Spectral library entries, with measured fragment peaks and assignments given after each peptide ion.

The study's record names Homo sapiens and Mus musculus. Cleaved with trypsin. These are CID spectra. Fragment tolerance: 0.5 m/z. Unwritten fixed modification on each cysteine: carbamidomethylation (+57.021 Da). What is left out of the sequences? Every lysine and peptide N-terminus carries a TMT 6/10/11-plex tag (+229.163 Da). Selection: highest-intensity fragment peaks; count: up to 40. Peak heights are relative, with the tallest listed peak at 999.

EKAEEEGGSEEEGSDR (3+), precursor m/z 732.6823
    359.01 / 119
    394.29 / 84 [b3 2+]
    434.07 / 279 [y4]
    444.83 / 104
    458.72 / 380 [b4 2+]
    509.35 / 117
    523.44 / 438 [b5 2+]
    563.15 / 167 [y5]
    573.66 / 97
    587.93 / 471 [b6 2+]
    616.45 / 215 [b7 2+]
    645.04 / 132 [b8 2+]
    674.16 / 87 [y6-H2O]
    679.32 / 111 [b9-H2O 2+]
    688.39 / 179 [a2 or b9 2+]
    692.19 / 150 [y6]
    705.84 / 62
    711.92 / 149
    714.63 / 90
    716.98 / 86
    720.97 / 197
    726.81 / 267 [precursor-H2O 3+]
    743.90 / 69 [b10-H2O 2+]
    752.81 / 359 [b10 2+]
    803.57 / 98
    817.45 / 540 [b11 2+]
    873.34 / 63
    881.79 / 264 [b12 2+]
    882.63 / 220
    910.77 / 185
    919.69 / 107 [y15 2+]
    984.42 / 64
    1002.63 / 175
    1011.73 / 999 [b15 2+]
    1019.70 / 480
    1020.48 / 428
    1021.18 / 463
    1022.39 / 567 [y10]
    1151.20 / 111
    1280.18 / 69
Conf.: 99%

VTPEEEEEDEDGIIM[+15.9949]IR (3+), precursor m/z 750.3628
    288.14 / 99 [y2]
    371.16 / 60
    376.14 / 50
    430.18 / 61 [b2]
    435.18 / 293 [y3]
    436.28 / 80 [y3 M+1]
    548.21 / 460 [y4]
    549.17 / 190 [y4 M+1]
    550.20 / 73
    709.26 / 72 [b10 2+]
    718.56 / 218 [y6]
    719.56 / 75 [y6 M+1]
    724.53 / 71
    726.24 / 51
    729.47 / 529
    731.37 / 97
    732.54 / 69
    735.41 / 121
    738.32 / 51
    741.81 / 91
    785.18 / 56
    786.30 / 90 [b12-H2O 2+ or b12-NH3 2+]
    794.93 / 215 [b12 2+]
    795.79 / 212
    828.29 / 56
    833.43 / 96 [y7]
    834.28 / 56 [y7 M+1]
    837.65 / 95
    851.70 / 999 [b13 2+]
    899.11 / 92 [b14-H2O 2+]
    908.12 / 476 [b14 2+]
    908.98 / 244
    915.32 / 54
    972.97 / 59
    981.11 / 60
    981.78 / 261 [b15 2+]
    982.52 / 112
    1038.31 / 302 [b16 2+]
    1172.45 / 67 [b8]
    1173.40 / 60 [b8 M+1]
Conf.: 99%